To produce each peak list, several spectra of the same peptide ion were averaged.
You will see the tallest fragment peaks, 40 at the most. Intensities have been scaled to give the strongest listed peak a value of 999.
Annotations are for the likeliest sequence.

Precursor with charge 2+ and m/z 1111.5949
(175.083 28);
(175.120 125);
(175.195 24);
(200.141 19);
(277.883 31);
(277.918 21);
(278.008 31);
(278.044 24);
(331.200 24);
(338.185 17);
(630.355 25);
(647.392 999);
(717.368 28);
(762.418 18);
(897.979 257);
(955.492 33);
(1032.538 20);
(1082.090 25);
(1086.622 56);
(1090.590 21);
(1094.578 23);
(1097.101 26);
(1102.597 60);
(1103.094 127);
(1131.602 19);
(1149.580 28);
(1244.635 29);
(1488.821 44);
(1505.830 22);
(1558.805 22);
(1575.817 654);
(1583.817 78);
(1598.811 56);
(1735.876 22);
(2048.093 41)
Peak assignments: 175.120: y1 | 200.141: b2 | 338.185: y2 | 647.392: y5 | 717.368: b7 | 762.418: y6 | 897.979: y15^2+ | 955.492: y16^2+ | 1032.538: y8-17 | 1102.597: p-18^2+ | 1103.094: p-17^2+ | 1131.602: y9-17 | 1488.821: y12-17 | 1505.830: y12 | 1575.817: b14 | 2048.093: b18
Top hit: AKIDMASPFIVMRDPVLYR (0.90)
Protein match: Glutamine--tRNA ligase (glnS, P00962)
Taxon: Escherichia coli
Order not fixed by the main ion series: A1-K2, M5-S7, P8-R13, P15-L17

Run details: Sample from Escherichia coli. Fragmentation | HCD.